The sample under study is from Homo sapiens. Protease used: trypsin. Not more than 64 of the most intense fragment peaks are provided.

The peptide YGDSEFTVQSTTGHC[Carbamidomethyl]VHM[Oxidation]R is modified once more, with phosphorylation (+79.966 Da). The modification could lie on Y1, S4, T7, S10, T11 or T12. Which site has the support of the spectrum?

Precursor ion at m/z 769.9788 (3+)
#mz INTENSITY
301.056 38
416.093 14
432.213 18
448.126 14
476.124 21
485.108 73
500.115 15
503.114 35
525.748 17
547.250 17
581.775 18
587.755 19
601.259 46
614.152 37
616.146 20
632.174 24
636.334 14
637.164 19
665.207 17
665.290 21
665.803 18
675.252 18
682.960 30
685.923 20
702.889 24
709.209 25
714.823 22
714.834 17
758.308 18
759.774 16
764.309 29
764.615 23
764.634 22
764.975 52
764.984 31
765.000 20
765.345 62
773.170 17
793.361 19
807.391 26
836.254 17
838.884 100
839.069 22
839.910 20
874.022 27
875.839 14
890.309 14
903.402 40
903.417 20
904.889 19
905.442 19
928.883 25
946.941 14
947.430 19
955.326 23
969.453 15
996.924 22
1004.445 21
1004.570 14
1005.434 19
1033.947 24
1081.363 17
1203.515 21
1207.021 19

The modification is assigned to Y1: Y[Phospho]GDSEFTVQSTTGHC[Carbamidomethyl]VHM[Oxidation]R. b2 at 301.056 and y17^2+ at 1004.445: consistent with Y1, not with S4. Checked against y13^2+ at 765.345, y14^2+ at 838.884 and y15^2+ at 903.402: Y1 fits, no fit for T7. Y1 fits y10^2+ at 601.259, y13^2+ at 765.345 and y14^2+ at 838.884; the alternative, S10, fails to.

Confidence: 98%
Assignments: 301.056 b2, 485.108 b4-H2O, 503.114 b4, 601.259 y10^2+, 614.152 b5-H2O, 665.290 y11^2+, 714.823 y12^2+, 764.309 precursor-NH3^3+, 765.345 y13^2+, 838.884 y14^2+, 903.402 y15^2+, 1004.445 y17^2+